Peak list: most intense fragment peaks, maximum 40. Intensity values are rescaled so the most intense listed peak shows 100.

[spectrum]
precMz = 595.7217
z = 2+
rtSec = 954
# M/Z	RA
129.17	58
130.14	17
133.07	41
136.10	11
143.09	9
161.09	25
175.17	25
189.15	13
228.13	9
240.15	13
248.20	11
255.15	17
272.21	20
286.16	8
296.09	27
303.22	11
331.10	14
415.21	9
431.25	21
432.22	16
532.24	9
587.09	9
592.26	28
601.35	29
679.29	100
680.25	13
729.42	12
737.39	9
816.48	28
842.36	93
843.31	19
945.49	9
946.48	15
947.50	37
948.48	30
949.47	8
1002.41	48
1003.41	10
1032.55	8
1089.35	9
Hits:
1. TSC[+57.0215]YSC[+57.0215]C[+57.0215]PR (near certain, 99%)
Modifications: carbamidomethylation on C3, carbamidomethylation on C6 and carbamidomethylation on C7; Formula: C45H71N15O17S3; Calculated mass: 1189.4314 Da; Bond coverage: 8 of 8; From protein: Bifunctional coenzyme A synthase (COASY, Q13057); Measured neutral mass: 1189.429 Da
Identified fragments: {"175.17": "y1", "272.21": "y2", "432.22": "y3", "592.26": "y4", "679.29": "y5", "842.36": "y6", "1002.41": "y7", "1089.35": "y8", "189.15": "b2", "255.15": "y2-17", "415.21": "y3-17", "331.10": "b3-18", "161.09": "a2", "587.09": "parent-18^2", "136.10": "immonium Y", "680.25": "y5 iso1", "843.31": "y6 iso1", "1003.41": "y7 iso1"}

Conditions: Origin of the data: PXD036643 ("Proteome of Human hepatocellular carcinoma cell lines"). Species of origin: Homo sapiens. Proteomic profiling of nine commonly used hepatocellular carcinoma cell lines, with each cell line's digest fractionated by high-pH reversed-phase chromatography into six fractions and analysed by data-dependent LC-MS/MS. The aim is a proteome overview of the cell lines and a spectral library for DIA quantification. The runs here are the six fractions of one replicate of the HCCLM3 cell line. Conditions of this sample: run type: fraction series; strain: HCCLM3; material: cultured cells; health: hepatocellular carcinoma; medium: DMEM with 10% fetal bovine serum; extract: whole-cell lysate tryptic peptides, high-pH reversed-phase fractionated; fraction: 1. Cleavage enzyme: trypsin. Instrument: Q Exactive HF; fragmentation: HCD. The fragment scans are low resolution (about ±0.5 m/z).